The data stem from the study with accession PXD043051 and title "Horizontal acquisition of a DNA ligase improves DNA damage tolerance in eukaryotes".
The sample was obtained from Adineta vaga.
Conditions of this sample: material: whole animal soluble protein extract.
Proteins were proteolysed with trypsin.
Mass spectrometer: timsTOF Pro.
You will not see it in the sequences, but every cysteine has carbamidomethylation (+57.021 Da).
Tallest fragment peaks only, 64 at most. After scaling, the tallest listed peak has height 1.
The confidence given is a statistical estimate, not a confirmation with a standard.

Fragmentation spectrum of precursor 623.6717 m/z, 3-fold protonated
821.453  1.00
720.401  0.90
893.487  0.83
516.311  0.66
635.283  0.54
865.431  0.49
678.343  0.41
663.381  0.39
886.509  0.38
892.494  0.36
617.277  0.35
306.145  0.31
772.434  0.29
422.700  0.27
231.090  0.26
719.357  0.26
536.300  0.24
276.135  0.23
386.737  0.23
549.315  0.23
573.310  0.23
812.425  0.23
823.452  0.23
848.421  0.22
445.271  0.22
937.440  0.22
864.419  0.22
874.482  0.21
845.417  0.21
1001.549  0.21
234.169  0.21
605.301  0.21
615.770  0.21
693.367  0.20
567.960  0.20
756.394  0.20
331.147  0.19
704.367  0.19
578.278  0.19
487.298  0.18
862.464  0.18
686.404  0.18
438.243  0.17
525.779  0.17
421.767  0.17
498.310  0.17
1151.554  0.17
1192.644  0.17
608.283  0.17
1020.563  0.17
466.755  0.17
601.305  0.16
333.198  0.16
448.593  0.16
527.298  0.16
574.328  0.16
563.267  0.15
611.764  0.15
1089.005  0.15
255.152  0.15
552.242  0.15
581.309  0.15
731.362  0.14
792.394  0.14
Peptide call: TKPYSTWIATGFALNAK
Probability: 80%
Other candidates: TKPYSTWLATGFALNAK, probability 20%
The I/L forms fit the peaks equally well.
Interpreted peaks for the leading candidate: 821.453 -> y8, 720.401 -> y7, 516.311 -> y5, 635.283 -> PYSTW internal, 678.343 -> b6, 663.381 -> y6, 892.494 -> y9, 306.145 -> TGF internal, 276.135 -> GFA internal, 445.271 -> y4, 864.419 -> b7, 874.482 -> y9-H2O